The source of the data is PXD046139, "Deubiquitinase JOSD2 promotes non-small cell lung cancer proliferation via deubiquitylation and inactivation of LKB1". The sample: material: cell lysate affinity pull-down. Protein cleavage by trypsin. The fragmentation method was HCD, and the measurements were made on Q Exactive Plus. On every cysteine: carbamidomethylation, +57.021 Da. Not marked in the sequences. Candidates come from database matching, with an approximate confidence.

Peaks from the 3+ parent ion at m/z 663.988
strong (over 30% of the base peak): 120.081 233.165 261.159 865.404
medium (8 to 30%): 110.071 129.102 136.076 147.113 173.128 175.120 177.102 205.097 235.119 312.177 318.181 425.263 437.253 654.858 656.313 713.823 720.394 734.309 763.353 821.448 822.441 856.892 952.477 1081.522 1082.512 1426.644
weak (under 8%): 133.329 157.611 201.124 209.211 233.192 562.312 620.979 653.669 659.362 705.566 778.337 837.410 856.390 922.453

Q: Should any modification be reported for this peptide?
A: No, there is none to report.

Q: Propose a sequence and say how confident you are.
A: FLGFVDTEEMTGTHLHR [confident, 99%]

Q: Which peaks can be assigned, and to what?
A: 175.120 is y1 | 312.177 is y2 | 425.263 is y3 | 562.312 is y4 | 720.394 is y6 | 821.448 is y7 | 952.477 is y8 | 1081.522 is y9 | 656.313 is y11++ | 1426.644 is y12 | 713.823 is y12++ | 763.353 is y13++ | 865.404 is y15++ | 261.159 is b2 | 318.181 is b3 | 856.390 is y15-H2O++ | 856.892 is y15-NH3++ | 233.165 is a2 | 177.102 is int(GF-CO) | 205.097 is int(GF) | 110.071 is Imm-H | 120.081 is Imm-F

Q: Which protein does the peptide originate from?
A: Zinc finger MYM-type protein 1 (ZMYM1, Q5SVZ6), residues 679 to 695.

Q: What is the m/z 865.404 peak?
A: m/z 865.404, ion y15++, the last 15 residues (GFVDTEEMTGTHLHR), charge 2+.

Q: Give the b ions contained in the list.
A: b2 and b3.

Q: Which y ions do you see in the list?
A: y1, y2, y3, y4, y6, y7, y8, y9, y11, y12, y13 and y15.